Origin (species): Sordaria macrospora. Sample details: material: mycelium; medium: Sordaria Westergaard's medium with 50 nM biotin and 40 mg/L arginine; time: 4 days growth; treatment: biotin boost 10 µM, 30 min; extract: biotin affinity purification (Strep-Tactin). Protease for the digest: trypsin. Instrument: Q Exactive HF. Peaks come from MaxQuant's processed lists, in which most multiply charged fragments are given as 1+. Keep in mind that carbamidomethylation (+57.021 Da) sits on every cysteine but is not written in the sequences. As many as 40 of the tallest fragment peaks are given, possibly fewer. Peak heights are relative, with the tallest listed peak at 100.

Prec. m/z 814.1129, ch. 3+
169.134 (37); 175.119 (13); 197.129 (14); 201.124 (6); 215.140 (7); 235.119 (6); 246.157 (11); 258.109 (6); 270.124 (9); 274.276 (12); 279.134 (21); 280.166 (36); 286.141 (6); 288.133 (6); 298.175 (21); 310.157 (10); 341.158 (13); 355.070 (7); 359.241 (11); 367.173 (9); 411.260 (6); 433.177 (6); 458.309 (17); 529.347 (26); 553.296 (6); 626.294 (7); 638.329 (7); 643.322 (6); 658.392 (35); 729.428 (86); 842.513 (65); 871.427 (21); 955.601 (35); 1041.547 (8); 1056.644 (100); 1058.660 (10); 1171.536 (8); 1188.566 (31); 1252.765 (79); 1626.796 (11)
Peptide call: WTAVNALDLGM(ox)PVTLIAEAVLAR
Probability correct: 99%
Lower-ranked matches: none
Modifications: oxidation on M11 | Elemental formula: C110H182N28O32S | Precursor mass error: -1.1 ppm | Matched intensity: 87% | Cleavages seen: 15 of 22 | Observed mass: 2439.317 Da
Labelled peaks:
169.134 (37) (internal-PV-CO); 175.119 (13) (y1+); 197.129 (14) (internal-PV); 201.124 (6) (internal-VT); 215.140 (7) (internal-TL); 235.119 (6) (?); 246.157 (11) (y2+); 258.109 (6) (?); 270.124 (9) (b2-H2O+); 274.276 (12) (?); 279.134 (21) (?); 280.166 (36) (internal-PVT-H2O); 286.141 (6) (internal-DLG); 288.133 (6) (b2+); 298.175 (21) (internal-PVT); 310.157 (10) (?); 341.158 (13) (b3-H2O+); 355.070 (7) (?); 359.241 (11) (y3+); 367.173 (9) (?); 411.260 (6) (internal-PVTL); 433.177 (6) (internal-DLGM(ox)); 458.309 (17) (y4+); 529.347 (26) (y5+); 553.296 (6) (?); 626.294 (7) (b6-NH3+); 638.329 (7) (?); 643.322 (6) (b6+); 658.392 (35) (y6+); 729.428 (86) (y7+); 842.513 (65) (y8+); 871.427 (21) (b8+); 955.601 (35) (y9+); 1041.547 (8) (b10+); 1056.644 (100) (y10+); 1058.660 (10) (?); 1171.536 (8) (?); 1188.566 (31) (b11+); 1252.765 (79) (y12+); 1626.796 (11) (?)